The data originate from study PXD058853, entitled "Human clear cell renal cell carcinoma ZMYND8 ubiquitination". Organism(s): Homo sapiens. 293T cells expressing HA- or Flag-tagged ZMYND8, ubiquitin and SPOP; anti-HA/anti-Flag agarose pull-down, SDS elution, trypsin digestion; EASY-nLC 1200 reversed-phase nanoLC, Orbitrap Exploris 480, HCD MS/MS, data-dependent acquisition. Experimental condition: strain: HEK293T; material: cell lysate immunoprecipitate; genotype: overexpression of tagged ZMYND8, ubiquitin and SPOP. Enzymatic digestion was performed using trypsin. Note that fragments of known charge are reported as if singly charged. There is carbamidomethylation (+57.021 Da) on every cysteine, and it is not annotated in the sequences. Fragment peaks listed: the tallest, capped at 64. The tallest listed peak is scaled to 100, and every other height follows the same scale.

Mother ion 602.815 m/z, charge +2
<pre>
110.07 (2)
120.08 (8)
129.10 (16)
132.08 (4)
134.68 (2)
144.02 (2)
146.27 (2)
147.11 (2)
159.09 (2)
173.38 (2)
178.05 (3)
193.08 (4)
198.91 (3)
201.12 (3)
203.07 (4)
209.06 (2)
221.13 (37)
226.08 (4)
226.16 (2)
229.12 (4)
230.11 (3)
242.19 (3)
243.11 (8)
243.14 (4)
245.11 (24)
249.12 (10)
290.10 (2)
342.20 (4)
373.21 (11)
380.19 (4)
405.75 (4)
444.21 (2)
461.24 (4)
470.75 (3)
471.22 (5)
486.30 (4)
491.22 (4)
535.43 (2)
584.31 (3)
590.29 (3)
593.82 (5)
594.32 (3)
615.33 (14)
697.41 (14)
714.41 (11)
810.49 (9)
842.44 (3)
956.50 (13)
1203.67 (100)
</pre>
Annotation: {"y2": 245.11, "y3": 373.21, "y4": 486.30, "y5": 615.33, "y6": 714.41, "y8": 956.50, "b2": 249.12, "b4": 491.22, "b5": 590.29, "a2": 221.13, "int VEI": 342.20, "int NQVE": 471.22, "F immonium": 120.08}
Possible identities: {"TFNQVEIKPE": 0.99}
Mods: none; Bond coverage: 6 of 9; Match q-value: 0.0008; From protein: Small ribosomal subunit protein uS19 (RPS15, P62841); Position in protein: 101-110; Cleavage: one end was not made by the enzyme